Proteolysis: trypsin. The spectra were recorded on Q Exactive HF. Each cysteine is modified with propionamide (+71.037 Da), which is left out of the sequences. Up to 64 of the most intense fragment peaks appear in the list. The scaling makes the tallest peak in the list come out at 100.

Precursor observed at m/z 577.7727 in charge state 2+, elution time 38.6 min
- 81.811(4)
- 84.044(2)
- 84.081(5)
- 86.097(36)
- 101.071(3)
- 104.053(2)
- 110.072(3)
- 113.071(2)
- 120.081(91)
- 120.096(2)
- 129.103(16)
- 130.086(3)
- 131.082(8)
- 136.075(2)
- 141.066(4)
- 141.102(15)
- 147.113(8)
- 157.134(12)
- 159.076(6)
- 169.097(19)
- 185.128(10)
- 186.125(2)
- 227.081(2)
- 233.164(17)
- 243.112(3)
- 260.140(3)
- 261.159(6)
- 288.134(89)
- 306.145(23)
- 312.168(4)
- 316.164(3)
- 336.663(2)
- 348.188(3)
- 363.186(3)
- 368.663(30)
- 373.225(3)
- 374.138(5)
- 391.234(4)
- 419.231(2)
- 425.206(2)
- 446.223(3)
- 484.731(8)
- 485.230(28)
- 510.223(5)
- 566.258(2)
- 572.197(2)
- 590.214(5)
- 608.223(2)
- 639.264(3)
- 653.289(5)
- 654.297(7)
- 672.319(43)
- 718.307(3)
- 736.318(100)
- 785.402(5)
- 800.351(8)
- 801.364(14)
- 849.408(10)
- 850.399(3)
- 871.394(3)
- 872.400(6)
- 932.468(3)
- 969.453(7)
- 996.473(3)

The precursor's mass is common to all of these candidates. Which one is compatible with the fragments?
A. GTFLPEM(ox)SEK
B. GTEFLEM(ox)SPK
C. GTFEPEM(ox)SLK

Choose A, GTFLPEM(ox)SEK. The b and y ions that match come to 12 for A, 3 for B and 6 for C.

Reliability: very high
Labelled peaks: 84.044 -> immonium E-H2O, 84.081 -> immonium K-NH3, 86.097 -> immonium L/I, 104.053 -> immonium M, 120.081 -> immonium F, 129.103 -> y1-H2O, 130.086 -> y1-NH3, 131.082 -> a2, 141.066 -> b2-H2O, 147.113 -> y1, 159.076 -> b2, 233.164 -> int FL-CO, 261.159 -> int FL, 288.134 -> b3-H2O, 306.145 -> b3, 336.663 -> y6-CH4SO++, 363.186 -> y3, 368.663 -> y6++, 374.138 -> int PEM(ox), 391.234 -> a4, 419.231 -> b4, 425.206 -> y7++, 446.223 -> y4-CH4SO, 510.223 -> y4, 590.214 -> int PEM(ox)SE, 639.264 -> y5, 672.319 -> y6-CH4SO, 718.307 -> y6-H2O, 736.318 -> y6, 785.402 -> y7-CH4SO, 849.408 -> y7, 932.468 -> y8-CH4SO, 996.473 -> y8